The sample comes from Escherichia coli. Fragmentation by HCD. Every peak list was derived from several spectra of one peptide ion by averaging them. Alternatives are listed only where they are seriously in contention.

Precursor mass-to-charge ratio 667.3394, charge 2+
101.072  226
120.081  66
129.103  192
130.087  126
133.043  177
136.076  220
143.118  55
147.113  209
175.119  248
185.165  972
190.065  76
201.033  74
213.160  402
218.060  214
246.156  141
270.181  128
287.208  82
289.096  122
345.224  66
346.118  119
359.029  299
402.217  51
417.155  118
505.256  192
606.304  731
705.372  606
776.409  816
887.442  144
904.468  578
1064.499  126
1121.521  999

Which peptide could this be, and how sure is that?
VLGC(cam)QAVTC(cam)VAR
Chance of being right: 0.99
Alternatives: none close

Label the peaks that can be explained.
175.119 y1 +R
246.156 y2 +A
345.224 y3 +V
505.256 y4 +C(cam)
606.304 y5 +T
705.372 y6 +V
776.409 y7 +A
904.468 y8 +Q
1064.499 y9 +C(cam)
1121.521 y10 +G
213.160 b2 +VL
270.181 b3 +G
887.442 y8-NH3
185.165 a2
190.065 int. GC(cam)-CO
218.060 int. GC(cam)
289.096 int. C(cam)Q
346.118 int. GC(cam)Q
417.155 int. GC(cam)QA
101.072 immonium Q
133.043 immonium C(cam)

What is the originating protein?
NAD-dependent dihydropyrimidine dehydrogenase subunit PreT (preT, P76440), residues 274 to 285.

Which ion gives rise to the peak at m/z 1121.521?
m/z 1121.521: y10, the last 10 residues (GCQAVTCVAR), charge 1+.

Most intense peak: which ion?
For m/z 1121.521, the assignment is y10: the last 10 residues (GCQAVTCVAR), charge 1+.